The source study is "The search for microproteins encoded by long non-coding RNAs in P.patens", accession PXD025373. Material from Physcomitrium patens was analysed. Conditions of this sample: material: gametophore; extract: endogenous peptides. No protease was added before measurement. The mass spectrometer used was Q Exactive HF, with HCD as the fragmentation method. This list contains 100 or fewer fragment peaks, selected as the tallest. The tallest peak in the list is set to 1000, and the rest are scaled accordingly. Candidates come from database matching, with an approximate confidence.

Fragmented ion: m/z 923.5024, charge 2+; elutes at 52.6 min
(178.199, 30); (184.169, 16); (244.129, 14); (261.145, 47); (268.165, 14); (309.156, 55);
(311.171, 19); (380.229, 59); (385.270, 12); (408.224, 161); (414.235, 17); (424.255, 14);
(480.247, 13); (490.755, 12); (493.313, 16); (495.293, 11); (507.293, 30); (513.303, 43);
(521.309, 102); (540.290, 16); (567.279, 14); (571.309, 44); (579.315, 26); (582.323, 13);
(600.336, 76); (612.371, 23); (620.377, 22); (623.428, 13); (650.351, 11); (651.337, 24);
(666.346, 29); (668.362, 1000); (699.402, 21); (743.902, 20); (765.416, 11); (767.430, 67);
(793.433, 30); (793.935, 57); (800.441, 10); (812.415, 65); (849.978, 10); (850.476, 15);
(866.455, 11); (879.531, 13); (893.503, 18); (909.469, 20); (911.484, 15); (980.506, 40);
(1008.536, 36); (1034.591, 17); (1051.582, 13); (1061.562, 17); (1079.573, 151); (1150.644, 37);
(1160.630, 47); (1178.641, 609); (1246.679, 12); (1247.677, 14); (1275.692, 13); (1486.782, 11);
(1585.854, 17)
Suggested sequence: VADKVSPDPAVVPPNVLE, probability 99%
Modified residues: none; Elemental formula: C83H136N20O27; Bonds covered: 12 of 17; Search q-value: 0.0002; Protein match: Chlorophyll a-b binding protein, chloroplastic (LOC112292747, A9SNV6); Species: Physcomitrium patens
Peaks accounted for: internal DK at 244.129, y2+ at 261.145, internal PAV at 268.165, internal PPN at 309.156, internal PNV at 311.171, internal VPPN at 408.224, b4+ at 414.235, internal PNVL at 424.255, internal PDPAV at 480.247, b10++ at 490.755, b5-H2O+ at 495.293, b5+ at 513.303, internal PPNVL at 521.309, b11++ at 540.290, y5+ at 571.309, internal PDPAVV at 579.315, b6-H2O+ at 582.323, b6+ at 600.336, y6-H2O+ at 650.351, y6-NH3+ at 651.337, y6+ at 668.362, b15++ at 743.902, y7+ at 767.430, b16++ at 793.433, b8+ at 812.415, b17++ at 849.978, b17++ 13C at 850.476, b9+ at 909.469, b10+ at 980.506, y10+ at 1034.591, a11+ at 1051.582, b11-H2O+ at 1061.562, b11+ at 1079.573, a12+ at 1150.644, b12-H2O+ at 1160.630, b12+ at 1178.641, y12+ at 1246.679, y12+ 13C at 1247.677, b13+ at 1275.692, b15+ at 1486.782, b16+ at 1585.854